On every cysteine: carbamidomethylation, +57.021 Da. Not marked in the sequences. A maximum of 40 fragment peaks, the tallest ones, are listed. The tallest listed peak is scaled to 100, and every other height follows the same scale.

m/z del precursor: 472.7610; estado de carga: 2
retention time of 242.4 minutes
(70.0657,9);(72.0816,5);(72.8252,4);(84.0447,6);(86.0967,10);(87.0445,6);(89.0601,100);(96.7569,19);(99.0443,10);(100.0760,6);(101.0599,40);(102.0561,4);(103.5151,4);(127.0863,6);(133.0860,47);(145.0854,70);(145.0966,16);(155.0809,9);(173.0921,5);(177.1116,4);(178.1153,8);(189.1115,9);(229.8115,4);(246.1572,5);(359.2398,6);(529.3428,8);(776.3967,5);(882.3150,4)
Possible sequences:
#1 ATENGIIAR	probable, 90%
Modified residues: none | Formula: C39H69N13O14 | Matched intensity: 16% | Backbone bonds with an ion: 4 of 8 | Observed mass: 943.507 Da | Order not shown by the fragments: A1-T2, E3-N4, G5-I6, A8-R9
Peak identities:
ion	m/z
imm. E-H2O	84.0447
imm. L/I	86.0967
imm. E	102.0561
a2+	145.0966
b2-H2O+	155.0809
b2+	173.0921
y2+	246.1572
y3+	359.2398
y5+	529.3428

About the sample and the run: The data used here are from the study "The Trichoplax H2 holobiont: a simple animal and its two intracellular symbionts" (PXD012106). Taxonomy: Trichoplax sp. H2. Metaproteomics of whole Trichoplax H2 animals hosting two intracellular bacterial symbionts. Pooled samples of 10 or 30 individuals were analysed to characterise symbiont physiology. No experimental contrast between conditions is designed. Enzyme: trypsin. Instrument: Q Exactive (fragmentation by HCD).